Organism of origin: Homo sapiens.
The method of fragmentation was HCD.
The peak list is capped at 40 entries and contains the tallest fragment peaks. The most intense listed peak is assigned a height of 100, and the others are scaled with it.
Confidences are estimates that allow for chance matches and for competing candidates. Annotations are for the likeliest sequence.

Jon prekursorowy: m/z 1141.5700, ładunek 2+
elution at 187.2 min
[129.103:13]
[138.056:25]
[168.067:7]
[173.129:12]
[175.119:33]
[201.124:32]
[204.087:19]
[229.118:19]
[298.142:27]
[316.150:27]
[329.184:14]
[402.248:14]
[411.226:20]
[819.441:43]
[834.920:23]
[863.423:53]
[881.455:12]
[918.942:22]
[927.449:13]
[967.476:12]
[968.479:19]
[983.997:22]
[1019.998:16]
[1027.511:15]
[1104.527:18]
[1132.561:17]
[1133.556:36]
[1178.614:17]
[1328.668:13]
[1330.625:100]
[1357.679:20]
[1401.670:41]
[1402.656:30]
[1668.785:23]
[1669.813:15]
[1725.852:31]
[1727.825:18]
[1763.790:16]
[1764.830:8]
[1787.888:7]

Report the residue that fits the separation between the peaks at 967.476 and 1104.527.
The match is histidine (H): gap 137.051, residue mass 137.059.

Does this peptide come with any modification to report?
Yes, report carbamidomethylation on C14.

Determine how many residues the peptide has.
It contains 20 residues.

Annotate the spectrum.
y1 +R 175.119, y3 +NL 402.248, y7 967.476, y8 +H 1104.527, y10 +PE 1330.625, y11 +A 1401.670, y14(2+) +PGL 834.920, y15 +G 1725.852, y15(2+) 863.423, y16(2+) +Q 927.449, y17(2+) +L 983.997, y18(2+) +S 1027.511, b2 +DI 229.118, b3 +S 316.150, b12 1178.614, y16-NH3(2+) 918.942, b3-H2O 298.142, b4-H2O 411.226, a2 201.124, precursor-H2O(2+) 1132.561, internal SLQ 329.184

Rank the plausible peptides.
{"DISLQGPGLAPEHC(cam)YIENLR": "99%"}

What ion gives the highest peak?
For m/z 1330.625, the assignment is y10: the last 10 residues (PEHCYIENLR), charge 1+.